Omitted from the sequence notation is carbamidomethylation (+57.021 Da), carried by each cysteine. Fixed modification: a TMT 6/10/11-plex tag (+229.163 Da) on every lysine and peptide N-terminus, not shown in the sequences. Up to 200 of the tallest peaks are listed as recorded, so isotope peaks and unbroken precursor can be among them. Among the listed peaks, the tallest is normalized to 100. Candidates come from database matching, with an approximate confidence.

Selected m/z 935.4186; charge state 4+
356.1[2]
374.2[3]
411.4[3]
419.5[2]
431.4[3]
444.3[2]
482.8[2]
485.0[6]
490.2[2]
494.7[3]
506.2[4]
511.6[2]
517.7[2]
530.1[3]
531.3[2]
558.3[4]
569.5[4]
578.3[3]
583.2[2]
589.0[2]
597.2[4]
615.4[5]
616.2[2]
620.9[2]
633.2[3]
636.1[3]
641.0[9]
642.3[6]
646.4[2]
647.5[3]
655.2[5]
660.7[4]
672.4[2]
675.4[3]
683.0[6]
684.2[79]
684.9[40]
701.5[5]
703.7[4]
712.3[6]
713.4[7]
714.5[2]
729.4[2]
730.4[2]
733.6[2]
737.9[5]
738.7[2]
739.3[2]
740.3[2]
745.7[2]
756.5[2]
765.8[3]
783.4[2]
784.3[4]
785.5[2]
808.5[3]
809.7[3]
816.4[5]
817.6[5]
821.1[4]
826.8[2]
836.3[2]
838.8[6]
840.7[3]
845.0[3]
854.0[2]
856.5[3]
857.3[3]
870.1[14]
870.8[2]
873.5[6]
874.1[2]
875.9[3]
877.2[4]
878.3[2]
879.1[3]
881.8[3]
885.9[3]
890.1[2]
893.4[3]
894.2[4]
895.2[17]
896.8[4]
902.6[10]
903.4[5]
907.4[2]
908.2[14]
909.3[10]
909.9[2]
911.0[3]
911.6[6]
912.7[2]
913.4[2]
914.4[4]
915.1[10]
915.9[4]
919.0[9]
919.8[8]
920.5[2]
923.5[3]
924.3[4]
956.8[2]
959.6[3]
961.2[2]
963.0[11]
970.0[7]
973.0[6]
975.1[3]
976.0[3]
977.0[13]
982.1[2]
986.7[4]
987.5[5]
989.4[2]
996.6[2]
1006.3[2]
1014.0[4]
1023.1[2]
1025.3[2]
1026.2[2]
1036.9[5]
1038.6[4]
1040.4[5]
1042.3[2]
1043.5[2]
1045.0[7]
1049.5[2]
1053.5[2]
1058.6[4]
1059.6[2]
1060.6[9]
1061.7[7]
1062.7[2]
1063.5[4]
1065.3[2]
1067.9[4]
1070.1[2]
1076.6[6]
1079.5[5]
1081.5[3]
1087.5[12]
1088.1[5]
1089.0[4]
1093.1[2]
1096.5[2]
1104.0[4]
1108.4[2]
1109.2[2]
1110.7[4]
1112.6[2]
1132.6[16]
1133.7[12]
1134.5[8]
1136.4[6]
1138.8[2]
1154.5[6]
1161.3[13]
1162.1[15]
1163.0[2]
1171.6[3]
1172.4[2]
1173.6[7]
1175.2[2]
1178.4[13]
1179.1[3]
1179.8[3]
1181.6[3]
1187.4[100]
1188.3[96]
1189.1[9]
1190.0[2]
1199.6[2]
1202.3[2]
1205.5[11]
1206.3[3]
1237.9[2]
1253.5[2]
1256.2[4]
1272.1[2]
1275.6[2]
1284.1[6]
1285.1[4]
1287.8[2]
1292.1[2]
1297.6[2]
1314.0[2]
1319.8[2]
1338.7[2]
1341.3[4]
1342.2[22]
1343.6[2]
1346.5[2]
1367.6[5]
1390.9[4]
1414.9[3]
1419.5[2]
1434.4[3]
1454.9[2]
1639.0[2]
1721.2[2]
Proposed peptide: GSGPSGGSGGGAN(deam)GTSFSYTFHGDPHAMFAEFFGGR
Match probability: 90%
Mods: deamidation on N13
Chemical formula: C162[13C]4H229N44[15N]O53S
Calculated monoisotopic mass: 3737.6433 Da
Mass error: +0.5 ppm
Matched intensity: 29%
Backbone bonds with an ion: 15 of 35
Protein: DnaJ homolog subfamily B member 1 (DNAJB1, P25685)
Position in protein: 74-109
Species: Homo sapiens
Measured neutral mass: 3737.645 Da
Order taken from the database: G1-S2, P4-S5, G14-S16, S18-Y19, T20-D24, P25-H26, A27-A30, E31-R36
Labelled peaks:
b24++	1187.4
y12++	684.2
y10	1132.6
b19++	908.2
b26+++	870.1
b24-H2O++ or b24-NH3++	1178.4
y20++	1161.3
y10 M+1	1133.7
y19++	1087.5
b13	1173.6
b9	873.5
y6	712.3
b11	987.5
b8	816.4
b5	615.4
b12	1058.6
b3	431.4
b2	374.2
b7	729.4
b12 M+1	1059.6
b5 M+1	616.2

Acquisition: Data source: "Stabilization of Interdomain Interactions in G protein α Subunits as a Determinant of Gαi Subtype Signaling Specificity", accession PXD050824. Derived from Homo sapiens. Digested with trypsin. Run on Orbitrap Fusion, fragmented with CID. Fragment masses are of low resolution, good to about 0.5 m/z.